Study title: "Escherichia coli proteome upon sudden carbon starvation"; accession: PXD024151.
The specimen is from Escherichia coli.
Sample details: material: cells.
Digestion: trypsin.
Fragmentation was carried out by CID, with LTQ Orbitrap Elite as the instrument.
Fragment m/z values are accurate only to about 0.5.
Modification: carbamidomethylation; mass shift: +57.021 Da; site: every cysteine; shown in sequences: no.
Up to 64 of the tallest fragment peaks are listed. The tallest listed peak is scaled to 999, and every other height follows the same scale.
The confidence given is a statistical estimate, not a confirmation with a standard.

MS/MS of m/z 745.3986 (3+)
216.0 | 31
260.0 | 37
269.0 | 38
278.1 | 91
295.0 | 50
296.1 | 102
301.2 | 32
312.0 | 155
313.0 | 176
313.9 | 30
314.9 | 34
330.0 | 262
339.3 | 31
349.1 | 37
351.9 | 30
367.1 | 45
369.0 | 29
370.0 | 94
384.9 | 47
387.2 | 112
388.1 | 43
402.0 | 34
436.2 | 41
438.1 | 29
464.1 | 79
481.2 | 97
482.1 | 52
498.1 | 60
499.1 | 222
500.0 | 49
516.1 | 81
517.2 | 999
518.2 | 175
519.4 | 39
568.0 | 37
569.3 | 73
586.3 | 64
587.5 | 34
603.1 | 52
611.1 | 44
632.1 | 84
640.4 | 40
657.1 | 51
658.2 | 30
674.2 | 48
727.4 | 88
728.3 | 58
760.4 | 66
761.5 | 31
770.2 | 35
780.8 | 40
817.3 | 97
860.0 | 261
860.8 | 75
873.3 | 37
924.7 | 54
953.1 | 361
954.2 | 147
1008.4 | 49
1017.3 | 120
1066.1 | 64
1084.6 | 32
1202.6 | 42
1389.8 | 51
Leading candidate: NSQGESALNLSLFLKDPATTK
Confidence: 0.99
Monoisotopic mass: 2233.1590 Da; Backbone bonds with an ion: 10 of 20; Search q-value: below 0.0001; Source protein: Protein YdgA (ydgA, P77804); Taxon: Escherichia coli; Order not shown by the fragments: N1-S2, L8-L14, P17-A18, T19-K21
Fragment matches: 312.0 -> b3-H2O, 313.0 -> b3-NH3, 330.0 -> b3, 349.1 -> y3, 369.0 -> b4-H2O, 370.0 -> b4-NH3, 387.2 -> b4, 498.1 -> b5-H2O, 516.1 -> b5, 517.2 -> y5, 518.2 -> y5 iso1, 603.1 -> b6, 632.1 -> y6, 674.2 -> b7, 760.4 -> y7, 761.5 -> y7 iso1, 770.2 -> b8-NH3, 780.8 -> y14^2+, 860.0 -> y16^2+, 924.7 -> y17^2+, 953.1 -> y18^2+, 1017.3 -> y19^2+